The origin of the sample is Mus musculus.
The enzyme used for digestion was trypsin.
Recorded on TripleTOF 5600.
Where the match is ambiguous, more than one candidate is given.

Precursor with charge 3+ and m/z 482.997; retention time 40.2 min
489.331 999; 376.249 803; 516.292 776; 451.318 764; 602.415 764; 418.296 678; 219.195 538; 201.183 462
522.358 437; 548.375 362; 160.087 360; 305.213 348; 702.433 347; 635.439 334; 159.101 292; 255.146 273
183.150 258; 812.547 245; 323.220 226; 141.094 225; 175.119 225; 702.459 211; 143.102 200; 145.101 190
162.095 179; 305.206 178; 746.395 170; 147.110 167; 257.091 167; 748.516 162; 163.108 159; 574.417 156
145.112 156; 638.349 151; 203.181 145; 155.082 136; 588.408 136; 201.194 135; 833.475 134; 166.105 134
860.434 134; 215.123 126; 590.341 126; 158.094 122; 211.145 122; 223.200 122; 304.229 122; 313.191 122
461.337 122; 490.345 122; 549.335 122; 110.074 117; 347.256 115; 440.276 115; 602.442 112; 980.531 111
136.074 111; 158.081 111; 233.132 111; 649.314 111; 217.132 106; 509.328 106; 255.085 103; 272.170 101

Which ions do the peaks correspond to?
451.318 (y1+), 522.358 (y2+), 635.439 (y3+), 748.516 (y4+), 376.249 (b1+), 489.331 (b2+), 602.415 (b3+), 812.547 (b5+), 461.337 (a2+), 574.417 (a3+), 305.213 (whole tag)

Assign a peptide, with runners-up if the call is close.
  (+304.21)-ALLPILAK(+304.21) (confidence 99%)

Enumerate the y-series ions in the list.
y1, y2, y3 and y4.

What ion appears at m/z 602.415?
For m/z 602.415, the assignment is b3+: the first 3 residues (ALL), charge 1+.